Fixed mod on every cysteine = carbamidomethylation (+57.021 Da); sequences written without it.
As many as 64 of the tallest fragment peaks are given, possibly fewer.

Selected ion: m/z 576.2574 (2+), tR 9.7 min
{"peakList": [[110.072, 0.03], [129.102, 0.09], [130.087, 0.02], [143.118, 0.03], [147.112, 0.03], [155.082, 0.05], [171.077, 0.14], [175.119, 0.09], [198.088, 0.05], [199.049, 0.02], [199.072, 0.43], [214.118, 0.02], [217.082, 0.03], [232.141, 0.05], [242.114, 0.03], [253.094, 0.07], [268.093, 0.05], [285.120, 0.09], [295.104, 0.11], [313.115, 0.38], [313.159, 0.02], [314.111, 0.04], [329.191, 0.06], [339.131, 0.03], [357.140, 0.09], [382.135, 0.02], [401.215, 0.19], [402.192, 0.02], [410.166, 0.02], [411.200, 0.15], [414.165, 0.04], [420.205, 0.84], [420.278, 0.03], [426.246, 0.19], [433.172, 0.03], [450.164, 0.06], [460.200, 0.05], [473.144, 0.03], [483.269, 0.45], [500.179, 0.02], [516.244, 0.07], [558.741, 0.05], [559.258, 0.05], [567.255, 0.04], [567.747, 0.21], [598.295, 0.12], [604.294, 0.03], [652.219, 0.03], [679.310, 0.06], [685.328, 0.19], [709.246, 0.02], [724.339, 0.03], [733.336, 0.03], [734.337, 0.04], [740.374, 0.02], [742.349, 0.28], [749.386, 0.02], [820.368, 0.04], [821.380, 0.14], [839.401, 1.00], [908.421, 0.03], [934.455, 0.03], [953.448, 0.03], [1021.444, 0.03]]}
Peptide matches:
- [Delta:H(2)C(2)]-DGNPGSDGPPGR (confidence 80%)
Observed mass: 1150.500 Da
Assignments:
155.082,internal-PG
171.077,a2
175.119,y1
199.072,b2
232.141,y2
242.114,internal-PGS
285.120,a3
295.104,b3-H2O
313.115,b3
329.191,y3
357.140,internal-PGSD
410.166,b4
411.200,y9-H2O^2
414.165,internal-PGSDG
420.205,y9^2
426.246,y4
450.164,b5-NH3
483.269,y5
567.255,precursor-H2O^2
567.747,precursor-NH3^2
598.295,y6
652.219,b7-NH3
685.328,y7
709.246,b8-NH3
724.339,y8-H2O
742.349,y8
839.401,y9
953.448,y10

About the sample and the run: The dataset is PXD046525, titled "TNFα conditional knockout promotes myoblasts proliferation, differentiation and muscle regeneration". The analysed material came from Mus musculus. Sample details: material: primary myoblasts; genotype: floxed control (Tnf flox); time: 2 days differentiation; extract: nuclear protein fraction. Protein cleavage by trypsin. Spectra from Orbitrap Exploris 480, fragmentation method HCD.